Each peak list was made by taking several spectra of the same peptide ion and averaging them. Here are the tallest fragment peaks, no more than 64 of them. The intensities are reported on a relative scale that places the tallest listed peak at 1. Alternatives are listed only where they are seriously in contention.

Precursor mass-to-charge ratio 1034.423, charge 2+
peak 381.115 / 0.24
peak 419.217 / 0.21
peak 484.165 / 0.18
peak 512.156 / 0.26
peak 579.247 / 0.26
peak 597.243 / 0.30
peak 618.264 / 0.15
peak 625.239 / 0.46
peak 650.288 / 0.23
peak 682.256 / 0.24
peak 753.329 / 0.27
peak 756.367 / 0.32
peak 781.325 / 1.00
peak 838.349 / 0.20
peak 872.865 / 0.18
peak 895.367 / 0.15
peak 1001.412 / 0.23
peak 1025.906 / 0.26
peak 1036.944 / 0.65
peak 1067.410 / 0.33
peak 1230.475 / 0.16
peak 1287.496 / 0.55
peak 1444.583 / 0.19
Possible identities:
1. YC(+57.02)GMLGVGYGDNMAC(+57.02)GSQK (confident, 99%)
Mods: carbamidomethylation on C2 and carbamidomethylation on C15; Formula: C84H130N24O29S4; Intensity explained: 81%; Backbone bonds with an ion: 13 of 18
Fragment assignments: y4 = 419.217, y5 +C(+57.02) = 579.247, y6 +A = 650.288, y8 +NM = 895.367, y10 +GD = 1067.410, y11 +Y = 1230.475, y17++ = 872.865, b3 +YC(+57.02)G = 381.115, b4 +M = 512.156, b5 +L = 625.239, b6 +G = 682.256, b7 +V = 781.325, b8 +G = 838.349, b9 +Y = 1001.412, b12 +GDN = 1287.496, a4 = 484.165, a5 = 597.243, a7 = 753.329, precursor-NH3++ = 1025.906

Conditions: The material is from Zea mays. Fragmented using CID.